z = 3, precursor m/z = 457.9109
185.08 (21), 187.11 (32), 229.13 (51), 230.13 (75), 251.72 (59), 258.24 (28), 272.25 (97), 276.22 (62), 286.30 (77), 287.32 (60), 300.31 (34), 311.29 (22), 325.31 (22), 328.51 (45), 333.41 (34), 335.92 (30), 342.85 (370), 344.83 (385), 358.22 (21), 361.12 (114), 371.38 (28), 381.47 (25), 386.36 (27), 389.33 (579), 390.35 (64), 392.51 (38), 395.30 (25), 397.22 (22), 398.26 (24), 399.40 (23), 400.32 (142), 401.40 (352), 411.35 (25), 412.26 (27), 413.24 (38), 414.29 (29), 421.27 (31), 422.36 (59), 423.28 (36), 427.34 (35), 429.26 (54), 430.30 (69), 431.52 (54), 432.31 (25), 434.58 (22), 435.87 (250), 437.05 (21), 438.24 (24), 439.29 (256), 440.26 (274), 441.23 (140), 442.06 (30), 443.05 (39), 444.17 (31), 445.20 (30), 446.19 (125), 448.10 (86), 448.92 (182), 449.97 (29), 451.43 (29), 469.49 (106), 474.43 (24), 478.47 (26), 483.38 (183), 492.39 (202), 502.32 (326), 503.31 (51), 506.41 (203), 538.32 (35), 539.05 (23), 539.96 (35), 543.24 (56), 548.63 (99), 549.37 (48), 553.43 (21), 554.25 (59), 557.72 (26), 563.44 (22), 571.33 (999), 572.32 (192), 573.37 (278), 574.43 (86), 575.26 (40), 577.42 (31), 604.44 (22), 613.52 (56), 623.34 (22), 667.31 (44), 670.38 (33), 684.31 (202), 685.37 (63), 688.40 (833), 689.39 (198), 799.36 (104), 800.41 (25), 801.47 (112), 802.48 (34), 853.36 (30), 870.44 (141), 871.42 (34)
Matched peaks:
y2 276.22
y3 389.33
y4 502.32
y5 573.37
y6 688.40
y6^2 344.83
y7 801.47
y7^2 401.40
y9^2 506.41
b2 230.13
b3 361.12
b5 571.33
b6 684.31
b6^2 342.85
b7 799.36
b7^2 400.32
b8 870.44
b8^2 435.87
b9^2 492.39
y8-H2O^2 448.92
b4-H2O 440.26
b9-H2O^2 483.38
y3 isotope 390.35
y4 isotope 503.31
b5 isotope 572.32
y5 isotope 574.43
b6 isotope 685.37
y6 isotope 689.39
b7 isotope 800.41
y7 isotope 802.48
b8 isotope 871.42
Best match: DNMPLLDAIIEK
Confidence: almost certain
PTMs: none
Elemental formula: C60H102N14O20S
Monoisotopic mass: 1370.7116 Da
Mass error: -0.5 ppm
Share of listed intensity explained: 70%
Backbone bonds with an ion: 8 of 11
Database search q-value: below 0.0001

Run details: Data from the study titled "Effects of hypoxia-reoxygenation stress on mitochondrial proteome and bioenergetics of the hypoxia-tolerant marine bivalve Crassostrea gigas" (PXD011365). Sample organism: Magallana gigas. Sample details: material: gill mitochondria; extract: phosphoprotein-enriched mitochondrial proteins. Digestion was done with trypsin. Fragments were measured at unit resolution, so match them within 0.5 m/z.